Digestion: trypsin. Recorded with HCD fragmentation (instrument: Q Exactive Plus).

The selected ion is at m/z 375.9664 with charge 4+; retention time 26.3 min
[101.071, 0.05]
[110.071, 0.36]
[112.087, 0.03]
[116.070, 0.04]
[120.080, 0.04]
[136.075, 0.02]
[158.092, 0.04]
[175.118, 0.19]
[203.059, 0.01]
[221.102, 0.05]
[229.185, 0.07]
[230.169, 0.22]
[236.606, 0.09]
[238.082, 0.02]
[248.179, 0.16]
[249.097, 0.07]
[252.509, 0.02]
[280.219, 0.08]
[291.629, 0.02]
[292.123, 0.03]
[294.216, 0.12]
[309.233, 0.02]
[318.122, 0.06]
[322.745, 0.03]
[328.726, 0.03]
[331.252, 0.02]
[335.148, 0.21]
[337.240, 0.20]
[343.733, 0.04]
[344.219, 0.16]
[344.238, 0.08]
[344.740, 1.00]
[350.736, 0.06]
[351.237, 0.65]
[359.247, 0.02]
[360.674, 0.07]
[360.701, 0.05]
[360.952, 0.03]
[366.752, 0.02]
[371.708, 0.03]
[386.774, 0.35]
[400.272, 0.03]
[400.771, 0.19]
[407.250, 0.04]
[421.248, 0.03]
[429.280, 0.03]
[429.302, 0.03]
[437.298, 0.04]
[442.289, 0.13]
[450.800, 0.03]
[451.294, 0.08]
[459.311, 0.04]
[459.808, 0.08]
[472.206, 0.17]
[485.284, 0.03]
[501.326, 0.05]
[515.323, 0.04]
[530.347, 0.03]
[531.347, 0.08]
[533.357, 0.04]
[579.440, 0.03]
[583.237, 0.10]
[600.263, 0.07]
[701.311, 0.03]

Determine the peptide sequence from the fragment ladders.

The precursor m/z of 375.9664 at charge 4+ translates to a neutral mass of 1499.836 Da.

y ladder from the C-terminus, baseline water + proton = 19.018:
y1 175.118: +156.100 = R
y2 335.148: +160.030 = C(+57.02)
y3 472.206: +137.058 = H
y4 600.263: +128.057 = Q
y5 701.311: +101.048 = T
MH+ - last y ion: 799.53 = an unassigned stretch

Combined: [gap 799.53]TQHC[Carbamidomethyl]R. These steps give only the mass of each gap.

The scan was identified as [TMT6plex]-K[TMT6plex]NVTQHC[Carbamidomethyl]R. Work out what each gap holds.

- [TMT6plex]-K[TMT6plex]NV: calculated 799.532, observed 799.53
Total: 1499.840 Da calculated, 1499.836 Da from the precursor.

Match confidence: 99%
Matched peaks: 101.071 (imm. Q) | 110.071 (imm. H) | 112.087 (imm. R-NH3) | 158.092 (y_1-NH3) | 175.118 (y_1) | 230.169 (cleaved tag) | 236.606 (y_3 2+) | 292.123 (y_4-NH3 2+) | 294.216 (b_1 2+) | 318.122 (y_2-NH3) | 335.148 (y_2) | 351.237 (b_2 2+) | 371.708 (parent-NH3 4+) | 400.771 (b_3 2+) | 442.289 (b_4-H2O 2+) | 451.294 (b_4 2+) | 472.206 (y_3) | 515.323 (b_5 2+) | 583.237 (y_4-NH3) | 600.263 (y_4) | 701.311 (y_5)